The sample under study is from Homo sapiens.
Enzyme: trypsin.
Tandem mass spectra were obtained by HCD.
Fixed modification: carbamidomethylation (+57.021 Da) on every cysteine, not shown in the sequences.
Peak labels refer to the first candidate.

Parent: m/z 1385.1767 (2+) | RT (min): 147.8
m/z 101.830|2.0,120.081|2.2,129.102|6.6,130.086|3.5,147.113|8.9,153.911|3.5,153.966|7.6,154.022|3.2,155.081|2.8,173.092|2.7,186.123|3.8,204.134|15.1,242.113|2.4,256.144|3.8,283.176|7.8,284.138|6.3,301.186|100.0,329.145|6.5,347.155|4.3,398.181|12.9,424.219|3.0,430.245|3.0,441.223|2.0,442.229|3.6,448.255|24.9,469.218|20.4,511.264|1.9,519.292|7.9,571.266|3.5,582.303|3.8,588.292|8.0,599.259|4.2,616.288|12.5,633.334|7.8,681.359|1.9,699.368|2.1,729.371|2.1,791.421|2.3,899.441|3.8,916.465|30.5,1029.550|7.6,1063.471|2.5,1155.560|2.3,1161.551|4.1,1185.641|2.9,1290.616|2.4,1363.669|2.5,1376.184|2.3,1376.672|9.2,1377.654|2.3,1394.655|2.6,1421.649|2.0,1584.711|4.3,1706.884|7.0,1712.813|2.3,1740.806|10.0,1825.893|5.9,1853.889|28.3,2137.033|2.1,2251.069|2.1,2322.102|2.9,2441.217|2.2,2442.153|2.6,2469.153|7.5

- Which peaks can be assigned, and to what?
  120.081,imm(F)
129.102,y1-H2O
130.086,y1-NH3
147.113,y1
155.081,int. PG
186.123,y2-H2O
204.134,y2
242.113,b3-H2O
256.144,int. PW-CO
283.176,y3-H2O
284.138,int. PW
301.186,y3
329.145,b4-H2O
347.155,b4
398.181,int. PWN
430.245,y4-H2O
442.229,b5-H2O
448.255,y4
469.218,int. PWNA
511.264,int. LPWN
519.292,y5
616.288,int. PWNAF
633.334,y6
699.368,b8-H2O
899.441,y8-NH3
916.465,y8
1029.550,y9
1063.471,b11
1155.560,y21++
1161.551,b22++
1185.641,y11
1290.616,b13
1376.672,prec-NH3++
1421.649,b14
1584.711,b15
1706.884,y15
1712.813,a17
1740.806,b17
1825.893,a18
1853.889,b18
2137.033,b20
2251.069,b21
2322.102,b22
2469.153,b23

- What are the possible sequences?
  TSASIGSLCADARMYGVLPWNAFPGK
P(correct): 0.98

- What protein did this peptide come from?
  Myelin proteolipid protein (PLP1, P60201), residues 193 to 218.

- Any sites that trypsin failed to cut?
  The chain stayed uncut after R13, which makes 1.